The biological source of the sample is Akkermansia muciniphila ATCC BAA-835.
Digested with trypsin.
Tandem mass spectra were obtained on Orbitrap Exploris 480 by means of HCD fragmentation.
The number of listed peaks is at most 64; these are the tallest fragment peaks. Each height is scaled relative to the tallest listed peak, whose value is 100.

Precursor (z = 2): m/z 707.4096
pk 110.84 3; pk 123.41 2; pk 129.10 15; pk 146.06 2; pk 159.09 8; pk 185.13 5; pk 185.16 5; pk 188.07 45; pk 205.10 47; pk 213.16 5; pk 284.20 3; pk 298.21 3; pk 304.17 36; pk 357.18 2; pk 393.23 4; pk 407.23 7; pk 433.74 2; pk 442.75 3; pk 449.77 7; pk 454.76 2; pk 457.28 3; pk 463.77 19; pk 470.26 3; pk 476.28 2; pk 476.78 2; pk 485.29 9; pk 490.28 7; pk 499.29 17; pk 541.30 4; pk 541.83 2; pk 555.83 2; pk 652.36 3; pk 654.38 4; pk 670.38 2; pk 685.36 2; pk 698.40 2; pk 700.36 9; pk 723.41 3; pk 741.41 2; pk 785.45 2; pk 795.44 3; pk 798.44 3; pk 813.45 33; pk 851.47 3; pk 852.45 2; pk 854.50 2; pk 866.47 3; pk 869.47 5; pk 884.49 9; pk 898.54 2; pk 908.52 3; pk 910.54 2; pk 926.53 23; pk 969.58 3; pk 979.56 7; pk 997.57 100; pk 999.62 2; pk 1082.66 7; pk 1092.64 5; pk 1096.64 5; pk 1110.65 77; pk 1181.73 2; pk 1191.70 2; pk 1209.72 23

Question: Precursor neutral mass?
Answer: 1412.805 Da, found by subtracting 1.00728 from the m/z and multiplying the difference by 2.

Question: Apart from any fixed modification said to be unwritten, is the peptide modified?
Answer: No, none.

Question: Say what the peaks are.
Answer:
205.10 → y1
304.17 → y2
457.28 → b4
700.36 → b7
813.45 → b8
407.23 → b8^2
926.53 → b9
463.77 → b9^2
997.57 → b10
499.29 → b10^2
1110.65 → b11
555.83 → b11^2
1209.72 → b12
795.44 → b8-H2O
908.52 → b9-H2O
454.76 → b9-H2O^2
979.56 → b10-H2O
490.28 → b10-H2O^2
1092.64 → b11-H2O
1191.70 → b12-H2O
785.45 → a8
898.54 → a9
969.58 → a10
1082.66 → a11
1181.73 → a12
698.40 → parent-H2O^2
185.13 → internal LA
185.16 → internal LV-CO
213.16 → internal LV
284.20 → internal ALV
298.21 → internal LLA
357.18 → internal IGGE
159.09 → imm(W)

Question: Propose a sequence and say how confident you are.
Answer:
* KQSIGGELLALVW (99%)

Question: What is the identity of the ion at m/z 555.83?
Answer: Assignment for m/z 555.83: b11^2, i.e. the first 11 residues (KQSIGGELLAL), charge 2+.

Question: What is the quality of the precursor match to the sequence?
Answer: Calc. m/z 707.4087, error +1.3 ppm.